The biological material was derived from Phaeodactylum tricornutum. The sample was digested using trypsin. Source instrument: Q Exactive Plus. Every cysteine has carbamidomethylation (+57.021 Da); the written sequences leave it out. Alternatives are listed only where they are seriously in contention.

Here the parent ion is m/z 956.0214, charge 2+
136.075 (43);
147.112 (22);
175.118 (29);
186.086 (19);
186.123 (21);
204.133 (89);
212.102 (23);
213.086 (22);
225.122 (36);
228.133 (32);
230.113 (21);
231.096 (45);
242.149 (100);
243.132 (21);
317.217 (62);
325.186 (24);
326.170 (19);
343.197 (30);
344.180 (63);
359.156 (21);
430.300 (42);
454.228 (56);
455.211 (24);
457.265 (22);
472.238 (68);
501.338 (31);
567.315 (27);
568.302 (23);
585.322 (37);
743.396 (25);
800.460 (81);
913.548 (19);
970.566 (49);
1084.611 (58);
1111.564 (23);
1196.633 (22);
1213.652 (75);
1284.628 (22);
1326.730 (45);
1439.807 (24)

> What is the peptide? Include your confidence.
IQTELIENGLGGNAALLGK (0.90)

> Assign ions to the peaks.
mz,ion
147.11,y1
204.13,y2
317.22,y3
430.30,y4
501.34,y5
800.46,y9
913.55,y10
970.57,y11
1084.61,y12
1213.65,y13
1326.73,y14
1439.81,y15
242.15,b2
343.20,b3
472.24,b4
585.32,b5
186.12,y2-H2O
1196.63,y13-NH3
225.12,b2-NH3
325.19,b3-H2O
326.17,b3-NH3
454.23,b4-H2O
455.21,b4-NH3
567.32,b5-H2O
186.09,int NA
212.10,int QT-H2O
213.09,int TE-H2O
228.13,int GLG
230.11,int QT
231.10,int TE
243.13,int EL
344.18,int TEL
359.16,int QTE
457.27,int TELI

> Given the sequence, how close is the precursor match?
By calculation the m/z is 956.0309, which means an error of -10.0 ppm.